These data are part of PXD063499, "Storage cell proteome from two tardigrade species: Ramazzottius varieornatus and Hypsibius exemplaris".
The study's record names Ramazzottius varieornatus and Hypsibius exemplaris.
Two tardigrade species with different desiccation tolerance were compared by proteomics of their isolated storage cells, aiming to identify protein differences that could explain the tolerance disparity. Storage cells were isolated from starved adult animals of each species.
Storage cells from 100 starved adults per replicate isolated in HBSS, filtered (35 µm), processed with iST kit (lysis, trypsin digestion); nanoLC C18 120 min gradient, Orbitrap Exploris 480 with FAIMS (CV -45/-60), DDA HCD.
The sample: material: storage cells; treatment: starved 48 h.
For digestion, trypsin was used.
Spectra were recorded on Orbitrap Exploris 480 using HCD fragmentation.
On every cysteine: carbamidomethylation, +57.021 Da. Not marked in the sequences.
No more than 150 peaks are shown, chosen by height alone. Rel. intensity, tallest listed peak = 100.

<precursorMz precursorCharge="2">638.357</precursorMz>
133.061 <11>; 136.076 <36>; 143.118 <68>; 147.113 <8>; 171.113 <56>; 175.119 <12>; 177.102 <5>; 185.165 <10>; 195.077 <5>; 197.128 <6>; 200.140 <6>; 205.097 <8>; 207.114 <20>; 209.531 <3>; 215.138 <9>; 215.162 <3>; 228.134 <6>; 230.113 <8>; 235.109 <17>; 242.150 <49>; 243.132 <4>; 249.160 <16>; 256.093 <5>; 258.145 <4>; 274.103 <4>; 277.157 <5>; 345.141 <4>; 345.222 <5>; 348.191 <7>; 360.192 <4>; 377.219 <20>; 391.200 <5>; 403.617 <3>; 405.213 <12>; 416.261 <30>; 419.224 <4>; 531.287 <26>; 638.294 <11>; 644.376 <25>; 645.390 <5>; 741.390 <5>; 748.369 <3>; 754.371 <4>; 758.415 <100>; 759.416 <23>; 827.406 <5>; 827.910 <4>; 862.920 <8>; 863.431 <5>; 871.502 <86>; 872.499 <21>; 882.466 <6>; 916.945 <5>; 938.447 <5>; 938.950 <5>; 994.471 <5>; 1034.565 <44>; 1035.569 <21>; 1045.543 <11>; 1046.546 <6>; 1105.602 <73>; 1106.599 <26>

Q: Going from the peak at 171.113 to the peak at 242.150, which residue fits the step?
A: Subtraction gives 71.037, which matches the residue mass of alanine (A) (71.037).

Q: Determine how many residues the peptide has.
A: The peptide is 12 residues long.

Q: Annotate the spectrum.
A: 175.119 (y1 +R) | 345.222 (y3 +AV) | 416.261 (y4 +A) | 531.287 (y5 +D) | 644.376 (y6 +I) | 758.415 (y7 +N) | 871.502 (y8 +I) | 1034.565 (y9 +Y) | 1105.602 (y10 +A) | 171.113 (b2 +AV) | 242.150 (b3 +A) | 405.213 (b4 +Y) | 741.390 (y7-NH3) | 143.118 (a2) | 377.219 (a4) | 200.140 (int(IN-CO)) | 207.114 (int(AY-CO)) | 228.134 (int(IN)) | 235.109 (int(AY)) | 249.160 (int(YI-CO)) | 277.157 (int(YI)) | 348.191 (int(AYI)) | 391.200 (int(YIN)) | 136.076 (immonium Y) | 759.416 (y7 13C) | 872.499 (y8 13C) | 1035.569 (y9 13C) | 1106.599 (y10 13C)

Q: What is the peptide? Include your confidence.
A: AVAYINIDAAVR, probability 99%

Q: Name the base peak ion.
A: Assignment for m/z 758.415: y7, i.e. the last 7 residues (NIDAAVR), charge 1+.